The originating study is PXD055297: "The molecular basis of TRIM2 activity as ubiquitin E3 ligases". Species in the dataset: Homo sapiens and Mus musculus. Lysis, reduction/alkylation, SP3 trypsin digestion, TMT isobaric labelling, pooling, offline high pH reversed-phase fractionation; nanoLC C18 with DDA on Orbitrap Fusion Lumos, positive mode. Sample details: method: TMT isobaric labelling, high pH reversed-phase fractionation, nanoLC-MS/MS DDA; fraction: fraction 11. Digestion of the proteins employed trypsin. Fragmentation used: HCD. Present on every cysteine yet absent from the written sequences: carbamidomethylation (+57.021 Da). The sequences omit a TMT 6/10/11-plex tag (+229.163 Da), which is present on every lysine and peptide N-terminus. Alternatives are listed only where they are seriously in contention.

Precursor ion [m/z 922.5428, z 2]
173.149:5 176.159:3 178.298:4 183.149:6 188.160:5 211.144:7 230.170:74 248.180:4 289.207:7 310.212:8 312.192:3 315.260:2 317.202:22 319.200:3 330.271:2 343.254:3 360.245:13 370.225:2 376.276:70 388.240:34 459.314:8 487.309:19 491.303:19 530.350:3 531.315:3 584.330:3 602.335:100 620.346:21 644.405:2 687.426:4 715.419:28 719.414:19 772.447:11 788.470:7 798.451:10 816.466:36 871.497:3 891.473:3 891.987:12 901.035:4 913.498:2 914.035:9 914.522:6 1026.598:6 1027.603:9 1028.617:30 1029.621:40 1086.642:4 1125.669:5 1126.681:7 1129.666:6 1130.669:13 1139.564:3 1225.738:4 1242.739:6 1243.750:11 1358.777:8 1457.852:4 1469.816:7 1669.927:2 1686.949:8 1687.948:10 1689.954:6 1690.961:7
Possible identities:
#1 SAVDLTPIVVEDK: 99%
PTMs: only the fixed ones
Elemental formula: C77[13C]8H144N16[15N]2O26
Calculated monoisotopic mass: 1843.0708 Da
Precursor mass error: +0.1 ppm
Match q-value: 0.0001
Peak annotations: 183.15: internal PI-CO, 211.14: internal PI, 230.17: tag ion, 289.21: a1, 310.21: internal PIV, 312.19: internal LTP, 317.20: b1, 360.25: a2, 370.23: b2-H2O, 376.28: y1, 388.24: b2, 459.31: a3, 487.31: b3, 491.30: y2, 584.33: b4-H2O, 602.34: b4, 620.35: y3, 687.43: a5, 715.42: b5, 719.41: y4, 788.47: a6, 798.45: b6-H2O, 816.47: b6, 914.04: precursor-NH3^2, 1026.60: b8, 1028.62: y7, 1125.67: b9, 1126.68: b9 13C, 1129.67: y8